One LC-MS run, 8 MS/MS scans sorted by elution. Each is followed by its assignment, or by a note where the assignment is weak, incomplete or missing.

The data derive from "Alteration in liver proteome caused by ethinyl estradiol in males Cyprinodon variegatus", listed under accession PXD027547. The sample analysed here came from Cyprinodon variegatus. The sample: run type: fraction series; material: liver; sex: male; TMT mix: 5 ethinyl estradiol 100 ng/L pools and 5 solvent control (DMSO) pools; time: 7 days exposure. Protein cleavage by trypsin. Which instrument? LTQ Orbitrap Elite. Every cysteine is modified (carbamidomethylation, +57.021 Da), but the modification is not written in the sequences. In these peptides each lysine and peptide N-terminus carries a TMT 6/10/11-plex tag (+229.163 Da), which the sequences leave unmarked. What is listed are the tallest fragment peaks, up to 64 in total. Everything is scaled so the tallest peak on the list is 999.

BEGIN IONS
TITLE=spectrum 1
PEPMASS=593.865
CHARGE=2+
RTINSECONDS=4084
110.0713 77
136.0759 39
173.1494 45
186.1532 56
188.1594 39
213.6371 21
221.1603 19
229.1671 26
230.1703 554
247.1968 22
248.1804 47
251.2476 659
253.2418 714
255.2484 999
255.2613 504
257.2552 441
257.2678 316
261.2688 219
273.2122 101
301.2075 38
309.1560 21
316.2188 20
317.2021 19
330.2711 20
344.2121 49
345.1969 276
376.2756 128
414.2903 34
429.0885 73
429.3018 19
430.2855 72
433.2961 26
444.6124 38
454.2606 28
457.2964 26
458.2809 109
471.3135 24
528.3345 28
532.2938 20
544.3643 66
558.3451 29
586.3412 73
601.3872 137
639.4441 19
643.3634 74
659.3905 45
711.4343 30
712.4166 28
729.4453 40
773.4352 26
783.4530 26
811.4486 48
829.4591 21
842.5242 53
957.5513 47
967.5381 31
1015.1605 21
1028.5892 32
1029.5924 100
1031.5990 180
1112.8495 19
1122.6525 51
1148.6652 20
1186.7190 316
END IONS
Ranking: {"DIQGPAK": "70%", "anything else": "30%"}
Peak identities: y1 (376.2756), y3 (544.3643), y4 (601.3872), y5 (729.4453), y6 (842.5242), b1 (345.1969), b2 (458.2809), b3 (586.3412), b4 (643.3634), b6 (811.4486), y2-H2O (429.3018), y5-NH3 (712.4166), a1 (317.2021), a2 (430.2855), a3 (558.3451), a6 (783.4530), precursor (1186.7190), cleaved tag (230.1703)

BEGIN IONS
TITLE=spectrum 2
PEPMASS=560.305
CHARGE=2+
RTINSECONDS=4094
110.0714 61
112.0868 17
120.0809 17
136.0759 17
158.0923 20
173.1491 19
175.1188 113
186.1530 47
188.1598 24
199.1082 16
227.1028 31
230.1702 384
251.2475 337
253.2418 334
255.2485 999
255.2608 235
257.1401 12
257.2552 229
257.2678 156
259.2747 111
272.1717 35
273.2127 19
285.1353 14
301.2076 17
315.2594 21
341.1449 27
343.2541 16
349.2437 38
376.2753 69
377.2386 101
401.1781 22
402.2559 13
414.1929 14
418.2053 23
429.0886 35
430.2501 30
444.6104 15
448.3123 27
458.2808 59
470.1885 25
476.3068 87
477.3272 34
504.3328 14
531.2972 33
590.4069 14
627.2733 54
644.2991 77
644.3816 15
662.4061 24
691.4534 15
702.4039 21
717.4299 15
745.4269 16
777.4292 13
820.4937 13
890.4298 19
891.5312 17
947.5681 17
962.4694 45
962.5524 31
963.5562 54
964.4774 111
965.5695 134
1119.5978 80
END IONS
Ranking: unknown

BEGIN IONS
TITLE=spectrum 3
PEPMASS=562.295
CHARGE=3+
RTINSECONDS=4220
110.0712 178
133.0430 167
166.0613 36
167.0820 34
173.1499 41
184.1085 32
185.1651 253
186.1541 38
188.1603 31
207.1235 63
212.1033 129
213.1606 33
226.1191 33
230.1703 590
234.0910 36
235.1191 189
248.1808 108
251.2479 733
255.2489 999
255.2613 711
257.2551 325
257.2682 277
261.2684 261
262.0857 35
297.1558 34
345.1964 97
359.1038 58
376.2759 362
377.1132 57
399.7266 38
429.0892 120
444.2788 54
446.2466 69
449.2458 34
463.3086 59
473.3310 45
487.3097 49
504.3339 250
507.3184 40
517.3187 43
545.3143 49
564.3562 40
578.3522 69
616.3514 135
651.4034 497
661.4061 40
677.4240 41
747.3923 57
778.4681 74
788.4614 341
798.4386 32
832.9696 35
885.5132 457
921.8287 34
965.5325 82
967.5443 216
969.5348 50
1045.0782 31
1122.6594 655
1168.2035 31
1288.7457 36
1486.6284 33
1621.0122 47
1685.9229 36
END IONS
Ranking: unidentified

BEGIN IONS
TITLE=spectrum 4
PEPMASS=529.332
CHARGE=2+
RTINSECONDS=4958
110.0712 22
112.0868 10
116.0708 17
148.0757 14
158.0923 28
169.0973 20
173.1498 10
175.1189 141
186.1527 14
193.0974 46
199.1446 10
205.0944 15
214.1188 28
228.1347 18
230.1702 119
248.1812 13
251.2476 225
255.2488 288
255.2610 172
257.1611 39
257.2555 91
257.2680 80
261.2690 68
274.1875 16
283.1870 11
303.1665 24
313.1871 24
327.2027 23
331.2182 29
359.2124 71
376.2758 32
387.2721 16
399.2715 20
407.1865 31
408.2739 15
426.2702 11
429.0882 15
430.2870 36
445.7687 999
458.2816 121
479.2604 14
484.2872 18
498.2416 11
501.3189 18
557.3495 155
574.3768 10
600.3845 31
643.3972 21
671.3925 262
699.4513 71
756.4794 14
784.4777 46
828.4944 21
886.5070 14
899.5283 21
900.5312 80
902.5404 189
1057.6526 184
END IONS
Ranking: {"EVVNIVR": "95%"}
Mods: only the fixed ones; Protein's organism: Cyprinodon variegatus
Peak identities: y1 (175.1189), y2 (274.1875), y3 (387.2721), y4 (501.3189), y5 (600.3845), y6 (699.4513), b1 (359.2124), b2 (458.2816), b3 (557.3495), b4 (671.3925), b5 (784.4777), y1-NH3 (158.0923), y2-NH3 (257.1611), y4-NH3 (484.2872), a1 (331.2182), a2 (430.2870), a4 (643.3972), a5 (756.4794), precursor (1057.6526), VVN internal (313.1871), VNI internal (327.2027), VVNI internal (426.2702), imm. R-NH3 (112.0868), cleaved tag (230.1702)

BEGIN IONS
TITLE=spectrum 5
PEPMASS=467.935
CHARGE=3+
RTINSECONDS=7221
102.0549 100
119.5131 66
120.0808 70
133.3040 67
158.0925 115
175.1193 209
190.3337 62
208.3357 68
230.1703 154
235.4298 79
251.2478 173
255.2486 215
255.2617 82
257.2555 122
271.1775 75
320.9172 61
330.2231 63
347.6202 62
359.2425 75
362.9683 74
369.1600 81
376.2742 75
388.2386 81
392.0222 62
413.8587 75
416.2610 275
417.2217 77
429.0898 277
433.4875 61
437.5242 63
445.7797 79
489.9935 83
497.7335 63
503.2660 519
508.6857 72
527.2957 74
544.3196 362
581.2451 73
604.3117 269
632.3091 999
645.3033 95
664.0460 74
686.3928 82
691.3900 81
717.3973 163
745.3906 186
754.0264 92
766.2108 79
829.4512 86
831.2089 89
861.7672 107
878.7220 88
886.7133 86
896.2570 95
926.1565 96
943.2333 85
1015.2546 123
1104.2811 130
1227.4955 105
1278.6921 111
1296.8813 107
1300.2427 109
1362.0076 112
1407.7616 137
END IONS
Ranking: {"SADELLQGALR": "99%"}
Mods: only the fixed ones; Protein's organism: Cyprinodon variegatus
Peak identities: y1 (175.1193), y3 (359.2425), y4 (416.2610), y5 (544.3196), b2 (388.2386), b3 (503.2660), b4 (632.3091), b5 (745.3906), y1-NH3 (158.0925), y2-NH3 (271.1775), y5-NH3 (527.2957), a4 (604.3117), a5 (717.3973), imm. E (102.0549), cleaved tag (230.1703)

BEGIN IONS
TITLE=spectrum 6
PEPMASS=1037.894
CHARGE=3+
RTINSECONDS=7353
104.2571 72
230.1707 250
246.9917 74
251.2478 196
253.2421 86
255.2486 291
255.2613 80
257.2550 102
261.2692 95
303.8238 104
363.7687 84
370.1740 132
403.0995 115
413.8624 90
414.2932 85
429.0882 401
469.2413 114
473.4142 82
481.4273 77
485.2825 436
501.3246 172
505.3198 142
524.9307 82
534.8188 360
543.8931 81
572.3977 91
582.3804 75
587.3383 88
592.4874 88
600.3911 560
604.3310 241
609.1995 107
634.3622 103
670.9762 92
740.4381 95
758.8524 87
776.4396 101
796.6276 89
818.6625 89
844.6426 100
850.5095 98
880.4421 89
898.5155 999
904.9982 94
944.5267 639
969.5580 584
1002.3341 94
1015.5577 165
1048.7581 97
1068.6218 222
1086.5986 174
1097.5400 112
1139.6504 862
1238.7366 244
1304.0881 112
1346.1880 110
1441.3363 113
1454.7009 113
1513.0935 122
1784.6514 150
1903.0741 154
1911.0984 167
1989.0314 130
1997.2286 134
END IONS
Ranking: {"LASVPSGGAVAVASSAAAGSGGAAAPAAAEEK": "90%"}
Mods: only the fixed ones; Protein's organism: Cyprinodon variegatus
Peak identities: y2 (505.3198), y3 (634.3622), y5 (776.4396), y7 (944.5267), y8 (1015.5577), y9 (1086.5986), b2 (414.2932), b3 (501.3246), b4 (600.3911), b8 (898.5155), b9 (969.5580), b10 (1068.6218), b11 (1139.6504), b12 (1238.7366), b4-H2O (582.3804), a4 (572.3977), PSGGA internal (370.1740), PSGGAV internal (469.2413), cleaved tag (230.1707)

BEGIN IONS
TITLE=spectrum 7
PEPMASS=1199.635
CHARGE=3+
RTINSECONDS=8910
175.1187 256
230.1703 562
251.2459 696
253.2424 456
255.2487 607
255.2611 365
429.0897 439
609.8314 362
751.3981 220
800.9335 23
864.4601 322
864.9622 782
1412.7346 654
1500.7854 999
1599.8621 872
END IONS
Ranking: {"GAVDECKPANVQVVTGTPEETANILAGLER": "60%", "anything else": "40%"}
Peak identities: y1 (175.1187), y13 (1412.7346), b7++ (609.8314), b10 (1500.7854), b11 (1599.8621), b12++ (864.4601), cleaved tag (230.1703)

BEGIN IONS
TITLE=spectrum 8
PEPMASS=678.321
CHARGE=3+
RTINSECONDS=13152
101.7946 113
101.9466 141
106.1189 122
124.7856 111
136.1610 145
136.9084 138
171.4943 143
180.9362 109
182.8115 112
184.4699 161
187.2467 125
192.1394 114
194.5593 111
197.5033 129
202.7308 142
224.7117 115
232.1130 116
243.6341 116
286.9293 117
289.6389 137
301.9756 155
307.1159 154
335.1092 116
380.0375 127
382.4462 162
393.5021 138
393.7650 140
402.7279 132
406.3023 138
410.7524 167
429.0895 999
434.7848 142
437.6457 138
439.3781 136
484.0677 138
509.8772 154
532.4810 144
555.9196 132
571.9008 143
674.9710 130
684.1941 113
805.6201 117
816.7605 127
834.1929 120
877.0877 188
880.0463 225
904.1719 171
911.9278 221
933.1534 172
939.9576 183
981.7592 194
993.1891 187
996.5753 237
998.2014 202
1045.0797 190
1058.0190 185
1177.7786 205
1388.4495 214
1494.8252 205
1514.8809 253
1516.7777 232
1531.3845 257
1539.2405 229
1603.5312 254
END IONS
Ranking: no reliable match